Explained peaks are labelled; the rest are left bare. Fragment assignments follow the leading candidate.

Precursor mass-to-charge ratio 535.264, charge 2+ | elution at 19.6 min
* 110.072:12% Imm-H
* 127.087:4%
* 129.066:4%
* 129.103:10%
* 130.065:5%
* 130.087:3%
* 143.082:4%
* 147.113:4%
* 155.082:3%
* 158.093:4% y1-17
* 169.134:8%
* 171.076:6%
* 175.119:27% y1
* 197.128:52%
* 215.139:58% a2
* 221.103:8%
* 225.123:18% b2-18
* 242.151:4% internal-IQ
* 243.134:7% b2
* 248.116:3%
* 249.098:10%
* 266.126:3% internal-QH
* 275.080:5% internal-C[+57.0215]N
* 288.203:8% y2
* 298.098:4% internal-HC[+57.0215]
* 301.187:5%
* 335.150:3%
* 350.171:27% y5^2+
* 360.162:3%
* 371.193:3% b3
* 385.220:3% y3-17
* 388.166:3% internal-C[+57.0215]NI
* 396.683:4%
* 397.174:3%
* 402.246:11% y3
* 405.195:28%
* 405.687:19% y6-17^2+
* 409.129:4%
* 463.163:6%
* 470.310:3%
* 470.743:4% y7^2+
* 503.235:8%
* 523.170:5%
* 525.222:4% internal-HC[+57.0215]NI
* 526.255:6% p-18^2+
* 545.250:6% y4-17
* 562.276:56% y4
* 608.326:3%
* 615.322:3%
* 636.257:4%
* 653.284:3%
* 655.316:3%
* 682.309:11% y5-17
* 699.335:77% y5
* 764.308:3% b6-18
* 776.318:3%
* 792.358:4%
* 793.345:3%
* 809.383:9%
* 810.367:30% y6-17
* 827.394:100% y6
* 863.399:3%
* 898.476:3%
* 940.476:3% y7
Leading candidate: [+42.0106]-SIQHC[+57.0215]NIR (99%)
Calculated mass: 1068.5135 Da
Protein: Fibrillin-1 (FBN1, P35555)
Residues: 115-122
Protein's organism: Homo sapiens
Stretches of unproven order: none

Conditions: Material from Homo sapiens was analysed. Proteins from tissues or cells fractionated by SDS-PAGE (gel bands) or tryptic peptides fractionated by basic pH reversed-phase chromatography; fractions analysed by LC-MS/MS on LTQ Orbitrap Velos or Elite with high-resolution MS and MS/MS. Experimental condition: clinical group: histologically normal; time: adult; material: rectum; extract: SDS-PAGE gel protein fractionation; method: gel fractionation, LTQ Orbitrap Elite; fraction: 01. Cleavage enzyme: trypsin. Fragmentation: HCD.